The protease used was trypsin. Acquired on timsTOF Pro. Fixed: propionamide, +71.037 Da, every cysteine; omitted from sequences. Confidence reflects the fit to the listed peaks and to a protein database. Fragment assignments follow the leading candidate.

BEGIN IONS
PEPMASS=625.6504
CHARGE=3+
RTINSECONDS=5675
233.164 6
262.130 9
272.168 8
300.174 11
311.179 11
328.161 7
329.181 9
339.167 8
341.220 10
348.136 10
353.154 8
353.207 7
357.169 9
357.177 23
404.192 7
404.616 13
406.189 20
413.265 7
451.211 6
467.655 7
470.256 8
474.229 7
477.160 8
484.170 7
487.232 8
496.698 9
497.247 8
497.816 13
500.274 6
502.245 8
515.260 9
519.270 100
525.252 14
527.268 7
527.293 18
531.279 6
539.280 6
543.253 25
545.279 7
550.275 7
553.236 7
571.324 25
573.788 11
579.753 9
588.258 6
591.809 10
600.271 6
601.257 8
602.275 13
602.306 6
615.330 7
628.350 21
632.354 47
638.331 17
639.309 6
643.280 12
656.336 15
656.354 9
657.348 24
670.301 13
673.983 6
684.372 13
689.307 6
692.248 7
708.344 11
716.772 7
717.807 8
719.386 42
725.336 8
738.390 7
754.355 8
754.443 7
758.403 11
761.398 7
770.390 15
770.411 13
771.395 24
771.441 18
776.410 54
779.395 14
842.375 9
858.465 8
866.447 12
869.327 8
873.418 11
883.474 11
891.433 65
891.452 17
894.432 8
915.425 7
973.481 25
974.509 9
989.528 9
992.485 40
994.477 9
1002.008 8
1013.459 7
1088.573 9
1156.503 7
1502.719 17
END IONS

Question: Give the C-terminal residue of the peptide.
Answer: R, arginine.

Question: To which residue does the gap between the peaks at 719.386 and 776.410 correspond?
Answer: The spacing comes out at 57.024. That corresponds to glycine (G), residue mass 57.021.

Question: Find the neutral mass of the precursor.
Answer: 1873.929 Da. Working: subtract the proton mass 1.00728 from the m/z, then multiply by 3.

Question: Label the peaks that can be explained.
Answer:
406.189	y3 +CGR
519.270	y4 +L
632.354	y5 +I
719.386	y6 +S
776.410	y7 +G
891.433	y8 +D
992.485	y9 +T
357.177	b3 +ENL
543.253	b4 +W
656.336	b5 +L
770.390	b6 +N
883.474	b7 +L
502.245	y4-17
615.330	y5-17
758.403	y7-18
873.418	y8-18
339.167	b3-18
525.252	b4-18
638.331	b5-18
639.309	b5-17
866.447	b7-17
329.181	a3
515.260	a4
341.220	internal LNL

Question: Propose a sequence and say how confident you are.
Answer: ENLWLNLTDGSILCGR
Estimated confidence: 99%